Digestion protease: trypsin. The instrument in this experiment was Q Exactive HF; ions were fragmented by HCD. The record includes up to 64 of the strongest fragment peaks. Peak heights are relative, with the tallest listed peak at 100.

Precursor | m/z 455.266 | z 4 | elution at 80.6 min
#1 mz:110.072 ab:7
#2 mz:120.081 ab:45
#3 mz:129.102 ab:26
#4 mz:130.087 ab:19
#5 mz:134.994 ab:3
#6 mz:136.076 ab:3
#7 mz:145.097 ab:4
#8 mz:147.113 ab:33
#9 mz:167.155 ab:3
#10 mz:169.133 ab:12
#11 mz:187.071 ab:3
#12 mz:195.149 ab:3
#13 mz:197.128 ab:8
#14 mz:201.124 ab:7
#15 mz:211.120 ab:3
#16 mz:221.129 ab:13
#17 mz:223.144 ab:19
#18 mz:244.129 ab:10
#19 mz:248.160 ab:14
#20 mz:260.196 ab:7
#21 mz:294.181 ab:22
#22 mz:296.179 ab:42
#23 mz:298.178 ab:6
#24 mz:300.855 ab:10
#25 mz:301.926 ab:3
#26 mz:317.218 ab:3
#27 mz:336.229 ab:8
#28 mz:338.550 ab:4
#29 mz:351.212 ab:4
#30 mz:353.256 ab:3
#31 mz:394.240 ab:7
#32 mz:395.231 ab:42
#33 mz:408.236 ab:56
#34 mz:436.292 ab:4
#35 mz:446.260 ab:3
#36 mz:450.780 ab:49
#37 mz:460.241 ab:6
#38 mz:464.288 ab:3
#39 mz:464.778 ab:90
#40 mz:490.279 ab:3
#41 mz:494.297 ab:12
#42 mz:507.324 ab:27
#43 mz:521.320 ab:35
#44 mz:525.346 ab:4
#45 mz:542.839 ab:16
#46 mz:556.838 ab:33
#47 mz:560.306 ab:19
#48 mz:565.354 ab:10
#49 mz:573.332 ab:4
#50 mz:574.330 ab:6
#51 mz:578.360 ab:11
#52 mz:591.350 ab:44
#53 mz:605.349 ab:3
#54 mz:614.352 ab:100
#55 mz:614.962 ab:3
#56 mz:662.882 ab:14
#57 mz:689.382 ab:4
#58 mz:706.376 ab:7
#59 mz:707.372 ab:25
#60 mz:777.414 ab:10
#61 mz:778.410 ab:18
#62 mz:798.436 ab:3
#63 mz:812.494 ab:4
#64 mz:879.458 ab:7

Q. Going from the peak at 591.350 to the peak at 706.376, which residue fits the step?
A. The peaks are 115.026 apart, matching aspartate (D) with residue mass 115.027.

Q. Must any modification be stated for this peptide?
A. No reportable modification.

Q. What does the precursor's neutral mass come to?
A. From (m/z − 1.00728) × 4 we get 1817.035 Da.

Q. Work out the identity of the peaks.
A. 147.113 y1, 294.181 y2, 395.231 y3, 494.297 y4, 591.350 y5, 296.179 y5++, 706.376 y6, 777.414 y7, 351.212 b6++, 408.236 b7++, 464.778 b8++, 521.320 b9++, 556.838 b10++, 614.352 b11++, 662.882 b12++, 129.102 y1-H2O, 130.087 y1-NH3, 211.120 b2-NH3, 798.436 b7-NH3, 605.349 b11-H2O++, 169.133 internal PV-CO, 187.071 internal AD, 197.128 internal PV, 201.124 internal VT, 298.178 internal PVT, 120.081 immonium F

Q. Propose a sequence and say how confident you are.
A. ARFGLRNIIADPVTFK
ID confidence: 0.99

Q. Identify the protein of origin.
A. Neurexin-3 (Nrxn3, Q6P9K9), residues 861 to 876; number of other genes with the same peptide: 1.

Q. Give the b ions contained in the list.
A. b6, b7, b8, b9, b10, b11 and b12.

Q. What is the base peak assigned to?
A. Identity of m/z 614.352: b11++ - the first 11 residues (ARFGLRNIIAD), charge 2+.